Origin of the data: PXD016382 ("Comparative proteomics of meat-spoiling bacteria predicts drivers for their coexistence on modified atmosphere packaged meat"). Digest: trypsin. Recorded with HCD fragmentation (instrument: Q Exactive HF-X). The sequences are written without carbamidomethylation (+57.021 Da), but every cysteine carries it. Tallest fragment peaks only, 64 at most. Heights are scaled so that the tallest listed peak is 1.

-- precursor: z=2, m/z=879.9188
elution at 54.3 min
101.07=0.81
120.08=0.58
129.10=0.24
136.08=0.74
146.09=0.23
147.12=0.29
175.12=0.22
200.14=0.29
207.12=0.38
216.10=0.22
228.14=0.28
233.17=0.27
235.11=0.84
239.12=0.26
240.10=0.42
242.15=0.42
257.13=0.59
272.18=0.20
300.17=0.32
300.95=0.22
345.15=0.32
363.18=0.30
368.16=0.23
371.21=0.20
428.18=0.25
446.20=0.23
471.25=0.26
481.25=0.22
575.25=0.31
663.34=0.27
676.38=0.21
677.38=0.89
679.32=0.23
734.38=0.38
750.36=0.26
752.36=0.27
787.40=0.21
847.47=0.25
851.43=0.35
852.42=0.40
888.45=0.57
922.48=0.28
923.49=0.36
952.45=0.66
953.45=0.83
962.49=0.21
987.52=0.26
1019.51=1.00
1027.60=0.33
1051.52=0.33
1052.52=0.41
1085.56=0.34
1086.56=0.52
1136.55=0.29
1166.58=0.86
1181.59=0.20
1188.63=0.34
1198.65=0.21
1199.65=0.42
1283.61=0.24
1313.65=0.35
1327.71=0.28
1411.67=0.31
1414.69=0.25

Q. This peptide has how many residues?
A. Length: 17 residues.

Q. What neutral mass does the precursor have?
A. Computed: 1757.823 Da. Method: (m/z − 1.00728) × 2.

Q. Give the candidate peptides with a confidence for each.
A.
1) TGGETFFGDIASNVSEK | 0.90

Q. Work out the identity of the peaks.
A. 147.12 [y1], 663.34 [y6], 734.38 [y7], 847.47 [y8], 962.49 [y9], 1019.51 [y10], 1166.58 [y11], 1313.65 [y12], 1414.69 [y13], 216.10 [b3], 345.15 [b4], 446.20 [b5], 129.10 [y1-H2O], 428.18 [b5-H2O], 575.25 [b6-H2O], 120.08 [imm(F)]
Looks chimeric with: FLQPHEVAYLQQQVTTADEM(ox)LR (3+), giving 175.12 [y1], 679.32 [y5], 750.36 [y6], 922.48 [b8], 952.45 [y8], 1051.52 [y9], 1085.56 [b9]